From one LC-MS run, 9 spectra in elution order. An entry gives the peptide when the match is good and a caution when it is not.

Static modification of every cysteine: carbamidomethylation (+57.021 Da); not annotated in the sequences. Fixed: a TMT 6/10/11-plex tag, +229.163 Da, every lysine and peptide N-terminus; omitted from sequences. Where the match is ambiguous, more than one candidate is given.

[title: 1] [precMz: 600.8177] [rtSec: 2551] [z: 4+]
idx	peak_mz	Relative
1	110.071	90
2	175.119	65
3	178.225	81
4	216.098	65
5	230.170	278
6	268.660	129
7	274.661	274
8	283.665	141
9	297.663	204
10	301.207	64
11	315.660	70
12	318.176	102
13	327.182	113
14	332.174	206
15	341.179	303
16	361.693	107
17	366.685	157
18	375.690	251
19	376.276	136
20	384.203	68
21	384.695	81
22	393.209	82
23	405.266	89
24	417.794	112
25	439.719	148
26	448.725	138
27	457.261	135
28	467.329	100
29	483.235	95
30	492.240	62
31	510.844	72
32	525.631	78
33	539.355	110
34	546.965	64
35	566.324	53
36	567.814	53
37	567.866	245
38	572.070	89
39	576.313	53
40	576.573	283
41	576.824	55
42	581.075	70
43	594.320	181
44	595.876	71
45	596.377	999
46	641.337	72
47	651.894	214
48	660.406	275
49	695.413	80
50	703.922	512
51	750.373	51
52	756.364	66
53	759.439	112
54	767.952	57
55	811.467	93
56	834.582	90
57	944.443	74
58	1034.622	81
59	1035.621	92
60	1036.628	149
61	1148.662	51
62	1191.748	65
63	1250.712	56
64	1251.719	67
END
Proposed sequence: ASS(+79.97)HSSQSQGGGSVTKK (0.50); else AS(+79.97)SHSSQSQGGGSVTKK (0.45)
Localization is not certain.
Protein: Prelamin-A/C (Lmna, P48678)
Ions assigned (best match): 596.377 [y8++], 703.922 [y10++], 341.179 [b5-H3PO4++], 230.170 [intact tag], 660.406 [y9++], 567.866 [y7++], 651.894 [y9-NH3++], 297.663 [b4-H3PO4++], 594.320 [b4-H3PO4+], 448.725 [b7-H3PO4++], 376.276 [y1+], 457.261 [b3-H3PO4+], 417.794 [y3++], 759.439 [y11-NH3++], 539.355 [y6++], 467.329 [y4++], 811.467 [y12++], 110.071 [imm H], 834.582 [y3+], 384.695 [b6-H3PO4++], 695.413 [y10-NH3++], 510.844 [y5++], 216.098 [internal SQ], 1191.748 [y8+], 301.207 [b1+], 492.240 [b8-H3PO4++], 767.952 [y11++]

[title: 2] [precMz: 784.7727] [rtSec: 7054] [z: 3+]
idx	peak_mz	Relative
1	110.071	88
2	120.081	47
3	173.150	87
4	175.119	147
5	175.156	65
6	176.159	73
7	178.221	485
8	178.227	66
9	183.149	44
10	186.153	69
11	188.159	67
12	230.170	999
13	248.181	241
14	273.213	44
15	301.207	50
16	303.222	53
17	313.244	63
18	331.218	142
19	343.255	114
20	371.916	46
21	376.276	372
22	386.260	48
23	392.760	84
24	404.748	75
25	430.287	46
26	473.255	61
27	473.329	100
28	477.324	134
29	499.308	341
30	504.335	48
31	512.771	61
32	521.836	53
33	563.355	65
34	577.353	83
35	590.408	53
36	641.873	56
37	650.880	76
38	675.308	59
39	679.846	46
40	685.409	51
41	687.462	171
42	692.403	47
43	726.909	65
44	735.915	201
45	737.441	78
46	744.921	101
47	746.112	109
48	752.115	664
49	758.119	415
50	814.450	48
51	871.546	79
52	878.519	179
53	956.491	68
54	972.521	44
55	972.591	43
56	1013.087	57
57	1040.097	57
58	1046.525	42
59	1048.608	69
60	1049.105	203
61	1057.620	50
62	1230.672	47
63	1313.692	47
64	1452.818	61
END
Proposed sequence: TVS(+79.97)PAKEETSPPLTK (0.99)
Chemical formula: C93[13C]12H178N20[15N]3O34P
Monoisotopic mass: 2351.2958 Da
Precursor mass error: +0.2 ppm
Protein: Treslin (Ticrr, Q8BQ33)
Ions assigned: 230.170 [intact tag], 752.115 [precursor-H3PO4+++], 376.276 [y1+], 499.308 [b3-H3PO4+], 735.915 [b10-H3PO4++], 878.519 [y12++], 687.462 [y4+], 331.218 [b1+], 477.324 [y2+], 392.760 [y5++], 577.353 [b7-H3PO4++], 871.546 [y6+], 641.873 [b8-H3PO4++], 590.408 [y3+], 303.222 [a1+], 1230.672 [y9+], 692.403 [b9-H3PO4++], 430.287 [b2+], 972.591 [y7+]

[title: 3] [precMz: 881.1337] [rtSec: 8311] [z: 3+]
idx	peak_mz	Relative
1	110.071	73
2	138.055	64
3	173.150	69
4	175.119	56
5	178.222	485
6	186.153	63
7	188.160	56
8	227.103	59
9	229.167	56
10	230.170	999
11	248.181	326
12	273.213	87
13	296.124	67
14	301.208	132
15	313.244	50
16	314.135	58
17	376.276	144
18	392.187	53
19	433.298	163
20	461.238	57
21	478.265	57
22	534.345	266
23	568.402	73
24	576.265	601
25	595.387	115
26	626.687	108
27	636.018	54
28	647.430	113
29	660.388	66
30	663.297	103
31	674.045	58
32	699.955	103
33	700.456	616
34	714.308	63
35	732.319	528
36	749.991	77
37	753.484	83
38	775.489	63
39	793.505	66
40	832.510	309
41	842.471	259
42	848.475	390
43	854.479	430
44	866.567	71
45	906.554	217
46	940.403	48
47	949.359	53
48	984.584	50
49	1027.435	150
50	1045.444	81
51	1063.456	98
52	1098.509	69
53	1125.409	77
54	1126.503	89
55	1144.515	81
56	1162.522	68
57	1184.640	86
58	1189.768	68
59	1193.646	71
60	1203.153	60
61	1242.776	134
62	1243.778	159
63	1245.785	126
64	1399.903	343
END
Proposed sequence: ACDSS(+79.97)PESVPLKGQITGK (0.99)
Chemical formula: C102[13C]12H193N25[15N]3O38PS
Monoisotopic mass: 2640.3803 Da
Precursor mass error: -0.4 ppm
Protein: Leucine-rich repeats and immunoglobulin-like domains protein 1 (Lrig1, P70193)
Ions assigned: 230.170 [intact tag], 700.456 [y9++], 576.265 [b3+], 732.319 [b5-H3PO4+], 848.475 [precursor-H3PO4+++], 1399.903 [y9+], 832.510 [y6+], 534.345 [y3+], 906.554 [y13++], 433.298 [y2+], 376.276 [y1+], 301.208 [b1+], 595.387 [y7++], 647.430 [y4+], 663.297 [b4+], 273.213 [a1+], 753.484 [internal PLKGQ], 1045.444 [b8-H3PO4+], 1144.515 [b9-H3PO4+], 749.991 [y10++], 1125.409 [b8-H2O+], 568.402 [internal PLK], 866.567 [internal PLKGQI], 1189.768 [y7+], 296.124 [internal PES-H2O], 793.505 [y11++], 775.489 [y5+], 227.103 [internal PE], 314.135 [internal PES], 461.238 [b2+], 984.584 [y15-H3PO4++]

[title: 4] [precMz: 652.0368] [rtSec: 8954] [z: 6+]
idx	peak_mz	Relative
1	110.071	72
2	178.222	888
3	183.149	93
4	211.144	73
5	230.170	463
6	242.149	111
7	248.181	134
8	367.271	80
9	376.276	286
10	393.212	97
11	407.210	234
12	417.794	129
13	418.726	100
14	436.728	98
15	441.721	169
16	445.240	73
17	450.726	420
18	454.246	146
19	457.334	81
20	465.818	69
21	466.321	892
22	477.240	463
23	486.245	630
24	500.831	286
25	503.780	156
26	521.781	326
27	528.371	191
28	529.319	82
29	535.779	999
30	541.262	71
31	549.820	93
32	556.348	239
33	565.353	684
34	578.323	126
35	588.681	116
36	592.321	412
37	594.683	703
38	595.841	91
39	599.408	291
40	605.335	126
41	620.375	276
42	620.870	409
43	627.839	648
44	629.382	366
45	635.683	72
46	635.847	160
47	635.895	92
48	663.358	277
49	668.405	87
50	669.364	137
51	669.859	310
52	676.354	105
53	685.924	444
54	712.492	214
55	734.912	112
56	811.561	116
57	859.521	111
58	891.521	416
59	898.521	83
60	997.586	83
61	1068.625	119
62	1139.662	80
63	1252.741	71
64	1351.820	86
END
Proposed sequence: AVEM(+15.99)HSAVIAAVKPLSSSSVLQES(+79.97)PTKK (0.98)
Chemical formula: C158[13C]16H297N38[15N]4O53PS
Monoisotopic mass: 3906.1713 Da
Precursor mass error: +1.5 ppm
Protein: Zinc finger CCCH domain-containing protein 11A (Zc3h11a, Q6NZF1)
Ions assigned: 535.779 [b8++], 466.321 [y4++], 594.683 [b13+++], 565.353 [y6-H3PO4++], 627.839 [b10++], 486.245 [b7++], 230.170 [intact tag], 477.240 [b7-H2O++], 685.924 [y8-H3PO4++], 450.726 [b6++], 891.521 [b13++], 592.321 [b9++], 629.382 [y7-H3PO4++], 669.859 [y7-NH3++], 599.408 [internal AAVK], 500.831 [y5-H3PO4++], 376.276 [y1+], 663.358 [b11++], 407.210 [b5++], 528.371 [internal AVK], 441.721 [b6-H2O++], 669.364 [y7-H2O++], 417.794 [y3++], 605.335 [y6-H2O++], 734.912 [y8++], 242.149 [internal LQ], 676.354 [b4+], 183.149 [internal PL-CO], 549.820 [y5++], 529.319 [b3+], 457.334 [internal VK], 367.271 [y2++], 211.144 [internal PL], 110.071 [imm H]

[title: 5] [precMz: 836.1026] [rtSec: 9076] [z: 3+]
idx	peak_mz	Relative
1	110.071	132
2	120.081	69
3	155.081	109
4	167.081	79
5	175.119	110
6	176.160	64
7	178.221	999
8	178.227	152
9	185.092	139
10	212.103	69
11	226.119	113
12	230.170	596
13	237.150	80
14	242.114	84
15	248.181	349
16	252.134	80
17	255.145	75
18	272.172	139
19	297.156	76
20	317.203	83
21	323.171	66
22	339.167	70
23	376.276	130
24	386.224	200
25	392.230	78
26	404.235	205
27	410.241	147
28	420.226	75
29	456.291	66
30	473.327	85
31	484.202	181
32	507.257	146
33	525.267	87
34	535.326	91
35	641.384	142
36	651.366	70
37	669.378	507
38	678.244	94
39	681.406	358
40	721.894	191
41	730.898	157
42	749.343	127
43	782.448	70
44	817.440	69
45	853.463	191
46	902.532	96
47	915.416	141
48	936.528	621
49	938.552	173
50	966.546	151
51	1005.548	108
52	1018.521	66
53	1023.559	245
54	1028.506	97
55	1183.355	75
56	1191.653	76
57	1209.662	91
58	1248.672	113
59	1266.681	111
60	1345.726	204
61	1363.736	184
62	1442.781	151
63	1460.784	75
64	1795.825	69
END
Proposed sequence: SS(+79.97)PPAPSLPPGSVSPGTPQALPR (0.85); else SSPPAPS(+79.97)LPPGSVSPGTPQALPR (0.10)
Localization is not certain.
Chemical formula: C105[13C]4H178N28[15N]O36P
Monoisotopic mass: 2505.2831 Da
Precursor mass error: +1.1 ppm
Protein: SH3 domain-binding protein 1 (Sh3bp1, P55194)
Ions assigned (best match): 936.528 [y9+], 230.170 [intact tag], 681.406 [y6+], 1023.559 [y10+], 1345.726 [y14-H2O+], 386.224 [b2-H3PO4+], 721.894 [y15-H2O++], 1363.736 [y14+], 484.202 [b2+], 730.898 [y15++], 1442.781 [y15-H2O+], 410.241 [internal PQAL], 915.416 [b7-H2O+], 185.092 [internal PS], 272.172 [y2+], 749.343 [b5+], 226.119 [internal PQ], 1248.672 [y13-H2O+], 1266.681 [y13+], 175.119 [y1+], 155.081 [internal PG], 1005.548 [y10-H2O+], 1028.506 [b8-H2O+], 1209.662 [y12+], 525.267 [internal PPGSVS], 242.114 [internal PGS], 317.203 [b1+], 252.134 [internal PPG], 167.081 [internal PS-H2O], 1191.653 [y12-H2O+], 297.156 [internal PQA], 255.145 [y2-NH3+], 1460.784 [y15+], 782.448 [y7+], 651.366 [b5-H3PO4+], 339.167 [internal PPGS], 456.291 [y4+]

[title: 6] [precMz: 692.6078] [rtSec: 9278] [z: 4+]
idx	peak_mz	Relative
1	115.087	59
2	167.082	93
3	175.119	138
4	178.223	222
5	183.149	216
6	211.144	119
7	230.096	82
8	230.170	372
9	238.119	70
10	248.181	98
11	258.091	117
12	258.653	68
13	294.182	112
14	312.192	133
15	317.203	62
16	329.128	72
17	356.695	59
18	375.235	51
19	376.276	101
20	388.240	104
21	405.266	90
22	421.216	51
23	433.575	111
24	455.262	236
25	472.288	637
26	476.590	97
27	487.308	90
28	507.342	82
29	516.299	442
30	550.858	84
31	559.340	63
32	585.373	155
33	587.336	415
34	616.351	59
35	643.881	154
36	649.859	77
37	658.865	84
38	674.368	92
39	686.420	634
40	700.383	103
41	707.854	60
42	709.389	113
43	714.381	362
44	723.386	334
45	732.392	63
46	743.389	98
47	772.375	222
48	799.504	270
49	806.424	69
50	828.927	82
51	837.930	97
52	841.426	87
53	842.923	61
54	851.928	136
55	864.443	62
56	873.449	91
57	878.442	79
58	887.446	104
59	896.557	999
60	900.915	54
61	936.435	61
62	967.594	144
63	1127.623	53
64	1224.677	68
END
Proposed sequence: SAQASS(+79.97)SEKEPCAPLTIPSIR (0.60); else SAQASSS(+79.97)EKEPCAPLTIPSIR (0.35)
Localization is not certain.
Protein: Protein ITPRID2 (Itprid2, Q922B9)
Ions assigned (best match): 896.557 [y8+], 472.288 [y4+], 686.420 [y6+], 516.299 [b3+], 587.336 [b4+], 230.170 [intact tag], 723.386 [b10-H3PO4++], 799.504 [y7+], 455.262 [y4-NH3+], 772.375 [b10++], 183.149 [internal PL-CO], 585.373 [y5+], 967.594 [y9+], 175.119 [y1+], 851.928 [b12-H3PO4++], 312.192 [internal PLT], 211.144 [internal PL], 258.091 [internal PC], 294.182 [internal PLT-H2O], 388.240 [b2+], 887.446 [b13-H3PO4++], 743.389 [b6-H3PO4+], 674.368 [b5+], 487.308 [internal EK], 658.865 [b9-H3PO4++], 230.096 [internal PC-CO], 329.128 [internal PCA], 1224.677 [y11+], 559.340 [a4+], 317.203 [b1+], 936.435 [b13++], 707.854 [b9++], 616.351 [internal EKE], 900.915 [b12++], 1127.623 [y10+], 375.235 [y3+]

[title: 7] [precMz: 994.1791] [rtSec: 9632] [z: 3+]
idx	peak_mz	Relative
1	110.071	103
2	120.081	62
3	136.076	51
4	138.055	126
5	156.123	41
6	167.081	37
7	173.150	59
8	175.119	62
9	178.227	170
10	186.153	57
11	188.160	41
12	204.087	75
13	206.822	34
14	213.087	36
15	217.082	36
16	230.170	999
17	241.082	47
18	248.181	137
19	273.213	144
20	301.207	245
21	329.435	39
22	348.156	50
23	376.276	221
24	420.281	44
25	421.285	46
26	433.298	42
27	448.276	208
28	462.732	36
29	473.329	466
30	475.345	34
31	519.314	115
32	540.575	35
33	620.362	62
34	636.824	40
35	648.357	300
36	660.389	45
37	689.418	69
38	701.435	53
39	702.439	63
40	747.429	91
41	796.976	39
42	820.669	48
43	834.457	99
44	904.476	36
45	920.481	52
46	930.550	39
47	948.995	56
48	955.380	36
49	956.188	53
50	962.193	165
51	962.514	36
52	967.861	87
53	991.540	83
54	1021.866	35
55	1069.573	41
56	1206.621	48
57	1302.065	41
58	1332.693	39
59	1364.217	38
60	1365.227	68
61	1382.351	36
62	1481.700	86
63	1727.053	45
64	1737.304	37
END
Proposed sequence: AFAEVSSTETNDKGLQGFS(+79.97)PK (0.99)
Chemical formula: C120[13C]12H210N28[15N]3O44P
Monoisotopic mass: 2979.5199 Da
Precursor mass error: -1.5 ppm
Protein: Kinesin-like protein KIF15 (Kif15, Q6P9L6)
Ions assigned: 230.170 [intact tag], 473.329 [y2+], 648.357 [b4+], 301.207 [b1+], 376.276 [y1+], 448.276 [b2+], 273.213 [a1+], 519.314 [b3+], 834.457 [b6+], 747.429 [b5+], 1481.700 [b12+], 689.418 [y4-H3PO4+], 620.362 [a4+], 120.081 [imm F], 701.435 [y9-H3PO4++], 348.156 [internal FAE], 420.281 [a2+]

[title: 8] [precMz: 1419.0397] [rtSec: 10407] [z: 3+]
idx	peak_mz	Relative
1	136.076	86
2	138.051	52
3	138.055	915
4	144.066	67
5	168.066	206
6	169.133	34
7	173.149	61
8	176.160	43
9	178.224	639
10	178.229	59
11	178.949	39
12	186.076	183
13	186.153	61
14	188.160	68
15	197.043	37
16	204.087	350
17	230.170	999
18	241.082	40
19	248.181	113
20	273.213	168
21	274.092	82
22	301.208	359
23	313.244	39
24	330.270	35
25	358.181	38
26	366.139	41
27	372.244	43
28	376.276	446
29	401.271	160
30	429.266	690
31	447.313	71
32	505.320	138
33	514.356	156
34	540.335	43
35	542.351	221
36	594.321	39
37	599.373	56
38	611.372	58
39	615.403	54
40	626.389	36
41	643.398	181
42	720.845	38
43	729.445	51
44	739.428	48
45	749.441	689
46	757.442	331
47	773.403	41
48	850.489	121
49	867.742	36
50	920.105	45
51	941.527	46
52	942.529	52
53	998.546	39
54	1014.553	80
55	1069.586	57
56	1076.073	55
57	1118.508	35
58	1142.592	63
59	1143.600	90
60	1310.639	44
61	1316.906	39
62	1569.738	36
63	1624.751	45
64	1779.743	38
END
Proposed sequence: AQITNPSGASTECFVKDNADGTYQVEYTPFEK (0.90)
Chemical formula: C179[13C]12H291N42[15N]3O62S
Monoisotopic mass: 4254.1036 Da
Precursor mass error: -1.5 ppm
Protein: Filamin-B (Flnb, Q80X90)
Ions assigned: 230.170 [intact tag], 429.266 [b2+], 749.441 [y4+], 376.276 [y1+], 301.208 [b1+], 757.442 [b5+], 542.351 [b3+], 643.398 [b4+], 273.213 [a1+], 401.271 [a2+], 514.356 [a3+], 505.320 [y2+], 850.489 [y5+], 136.076 [imm Y], 1142.592 [y7+], 1069.586 [b9+], 615.403 [a4+], 942.529 [b7+ isotope], 729.445 [a5+], 739.428 [b5-H2O+], 941.527 [b7+], 998.546 [b8+]

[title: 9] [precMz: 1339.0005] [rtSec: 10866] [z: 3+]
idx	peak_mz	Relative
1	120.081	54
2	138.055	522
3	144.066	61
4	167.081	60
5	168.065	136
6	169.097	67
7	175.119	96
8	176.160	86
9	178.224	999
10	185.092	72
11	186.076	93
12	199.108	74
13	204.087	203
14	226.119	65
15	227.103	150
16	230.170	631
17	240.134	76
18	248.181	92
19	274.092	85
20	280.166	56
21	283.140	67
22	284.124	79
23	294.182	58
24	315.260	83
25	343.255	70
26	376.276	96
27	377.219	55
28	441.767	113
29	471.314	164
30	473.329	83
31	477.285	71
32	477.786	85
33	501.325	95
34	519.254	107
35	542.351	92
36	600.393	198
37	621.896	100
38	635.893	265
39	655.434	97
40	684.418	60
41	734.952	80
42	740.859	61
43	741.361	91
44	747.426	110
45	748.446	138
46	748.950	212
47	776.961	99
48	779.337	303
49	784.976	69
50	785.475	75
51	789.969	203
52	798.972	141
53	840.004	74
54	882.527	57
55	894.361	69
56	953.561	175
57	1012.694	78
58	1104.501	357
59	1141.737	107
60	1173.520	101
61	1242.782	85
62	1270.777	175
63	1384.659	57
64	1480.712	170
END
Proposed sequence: LQALKEEPQTVPEMPGETPPLS(+79.97)PIDMESQER (0.99)
Chemical formula: C165[13C]8H283N40[15N]2O60PS2
Monoisotopic mass: 4013.9773 Da
Precursor mass error: +0.6 ppm
Protein: Transcription factor Jun (Jun, P05627)
Ions assigned: 230.170 [intact tag], 1104.501 [y9+], 779.337 [y6+], 635.893 [b7++], 748.950 [b9++ isotope], 789.969 [b10-H2O++], 600.393 [internal LKE], 1270.777 [b7+], 1480.712 [y13-H3PO4+], 471.314 [b2+], 798.972 [b10++], 748.446 [b9++], 519.254 [y4+], 1141.737 [b6+], 1173.520 [y10-H3PO4+], 655.434 [b4+], 175.119 [y1+], 542.351 [b3+], 741.361 [y13-H3PO4++ isotope], 1242.782 [a7+], 315.260 [a1+], 284.124 [internal PGE], 1012.694 [b5+], 343.255 [b1+], 894.361 [y7+], 740.859 [y13-H3PO4++], 684.418 [b8++]

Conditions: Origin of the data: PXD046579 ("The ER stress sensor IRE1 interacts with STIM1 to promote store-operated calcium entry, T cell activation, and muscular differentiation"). Sample: Mus musculus. Phosphoproteomic comparison of IRE1 knockout mouse embryonic fibroblasts with knockout cells re-expressing HA-tagged IRE1, grown in 25 mM glucose medium. Biological replicates of both genotypes were TMT-labelled, pooled and analysed in a single multiplexed run after phosphopeptide enrichment. Lysis, trypsin digestion, TMT labelling, pooling, Fe-NTA phosphopeptide enrichment; nanoLC C18 180 min gradient on Orbitrap Fusion Lumos, DDA with HCD MS2 in Orbitrap. Sample conditions: strain: mouse embryonic fibroblasts; material: cells; medium: 25 mM glucose medium; extract: Fe-NTA phosphopeptide enrichment; mixed genotypes: IRE1 knockout and IRE1 knockout with IRE1-HA re-expression. The protease here was trypsin. Instrument: Orbitrap Fusion Lumos, HCD.